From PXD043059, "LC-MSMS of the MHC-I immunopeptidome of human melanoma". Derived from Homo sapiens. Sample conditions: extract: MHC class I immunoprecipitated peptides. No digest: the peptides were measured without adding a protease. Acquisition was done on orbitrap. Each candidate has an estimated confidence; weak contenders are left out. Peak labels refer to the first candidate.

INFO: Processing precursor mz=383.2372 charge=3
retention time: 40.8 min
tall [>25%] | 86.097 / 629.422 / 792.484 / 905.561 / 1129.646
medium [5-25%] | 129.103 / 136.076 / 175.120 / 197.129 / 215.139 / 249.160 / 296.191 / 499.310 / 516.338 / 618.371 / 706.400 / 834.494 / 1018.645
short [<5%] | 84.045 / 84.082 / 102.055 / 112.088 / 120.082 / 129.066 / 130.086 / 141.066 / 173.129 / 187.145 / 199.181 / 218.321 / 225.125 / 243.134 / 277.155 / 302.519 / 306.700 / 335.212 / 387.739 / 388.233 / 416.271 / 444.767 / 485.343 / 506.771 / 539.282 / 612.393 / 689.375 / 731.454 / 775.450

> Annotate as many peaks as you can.
mz,ion
175.120,y1
516.338,y4
629.422,y5
792.484,y6
905.561,y7
1018.645,y8
243.134,b2
689.375,b6
499.310,y4-NH3
612.393,y5-NH3
306.700,y5-NH3 2+
775.450,y6-NH3
388.233,y6-NH3 2+
444.767,y7-NH3 2+
225.125,b2-H2O
102.055,a1
215.139,a2
249.160,int(IY-CO)
277.155,int(IY)
84.045,imm E-H2O
84.082,imm K-NH3
86.097,imm L/I
112.088,imm R-NH3
136.076,imm Y

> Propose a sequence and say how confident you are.
  ELIYIGRKR (confidence 0.99)

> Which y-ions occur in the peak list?
y1, y4, y5, y6, y7 and y8.

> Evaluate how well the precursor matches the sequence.
Theoretical m/z = 383.2364, thus error = +2.1 ppm.

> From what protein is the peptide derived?
Procollagen galactosyltransferase 2 (COLGALT2, Q8IYK4), residues 464 to 472.